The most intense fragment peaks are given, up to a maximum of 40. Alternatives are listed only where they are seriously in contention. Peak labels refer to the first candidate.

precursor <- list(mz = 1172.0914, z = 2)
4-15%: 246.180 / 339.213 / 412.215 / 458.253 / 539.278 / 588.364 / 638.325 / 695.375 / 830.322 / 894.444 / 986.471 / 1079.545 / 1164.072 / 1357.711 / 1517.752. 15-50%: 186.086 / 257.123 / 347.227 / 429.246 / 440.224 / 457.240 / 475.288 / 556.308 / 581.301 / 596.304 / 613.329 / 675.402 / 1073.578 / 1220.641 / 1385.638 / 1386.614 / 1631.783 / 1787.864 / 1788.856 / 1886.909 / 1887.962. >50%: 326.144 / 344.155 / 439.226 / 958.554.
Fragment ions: {"y2": 246.180, "y3": 347.227, "y4": 475.288, "y5": 588.364, "y6": 675.402, "y9": 958.554, "y10": 1073.578, "y11": 1220.641, "y12": 1357.711, "y13": 1517.752, "y14": 1631.783, "y16": 1787.864, "y16²⁺": 894.444, "y17": 1886.909, "y20²⁺": 1079.545, "b2": 186.086, "b3": 257.123, "b4": 344.155, "b5": 457.240, "b6": 556.308, "b7": 613.329, "b10": 986.471, "b13": 1385.638, "y4-NH3": 458.253, "b4-H2O": 326.144, "b5-H2O": 439.226, "a5": 429.246, "y16 M+1": 1788.856}
Sequence: [+57.0215]-AGASIVGVNC[+57.0215]HFDPSVSLQTVK
P(correct): 75%
Runners-up: n/a
Measured neutral mass: 2342.168 Da

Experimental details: Conditions of this sample: material: liver. Proteolysis: trypsin. MS2 fragmentation method: HCD.